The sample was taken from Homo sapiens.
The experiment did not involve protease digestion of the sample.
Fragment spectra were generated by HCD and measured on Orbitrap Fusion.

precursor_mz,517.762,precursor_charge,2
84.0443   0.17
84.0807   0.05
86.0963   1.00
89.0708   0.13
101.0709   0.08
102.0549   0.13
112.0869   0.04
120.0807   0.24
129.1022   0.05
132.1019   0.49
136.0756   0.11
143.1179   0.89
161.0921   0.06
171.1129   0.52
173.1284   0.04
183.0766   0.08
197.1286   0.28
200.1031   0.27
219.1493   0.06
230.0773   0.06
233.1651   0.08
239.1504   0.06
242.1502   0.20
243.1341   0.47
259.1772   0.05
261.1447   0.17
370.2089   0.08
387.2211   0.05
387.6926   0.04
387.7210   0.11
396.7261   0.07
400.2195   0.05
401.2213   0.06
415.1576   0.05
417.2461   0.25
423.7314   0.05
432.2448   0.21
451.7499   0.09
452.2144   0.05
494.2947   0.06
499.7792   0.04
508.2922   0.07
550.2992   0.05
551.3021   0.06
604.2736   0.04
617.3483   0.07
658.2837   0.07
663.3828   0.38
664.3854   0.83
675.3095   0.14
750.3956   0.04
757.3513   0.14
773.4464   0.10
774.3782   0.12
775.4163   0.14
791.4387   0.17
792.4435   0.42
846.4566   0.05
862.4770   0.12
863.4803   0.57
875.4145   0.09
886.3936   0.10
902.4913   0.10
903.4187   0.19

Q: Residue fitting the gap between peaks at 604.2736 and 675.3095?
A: The spacing comes out at 71.0359. That corresponds to alanine (A), residue mass 71.0371.

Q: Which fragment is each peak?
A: 132.1019 -> y1 +I, 261.1447 -> y2 +E, 604.2736 -> b5, 675.3095 -> b6 +A, 774.3782 -> b7 +V, 903.4187 -> b8 +E, 243.1341 -> y2-H2O, 658.2837 -> b6-NH3, 757.3513 -> b7-NH3, 886.3936 -> b8-NH3, 233.1651 -> a2, 415.1576 -> int(NDNA), 84.0443 -> Imm-E-H2O, 86.0963 -> Imm-L/I, 102.0549 -> Imm-E, 120.0807 -> Imm-F

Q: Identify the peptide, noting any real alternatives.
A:
* FLNDNAVEI	99%
Likely co-fragmented peptide: GLAQFVREI (2+), giving 171.1129 -> b2, 242.1502 -> b3, 370.2089 -> b4, 417.2461 -> y3, 663.3828 -> y5, 791.4387 -> y6, 862.4770 -> y7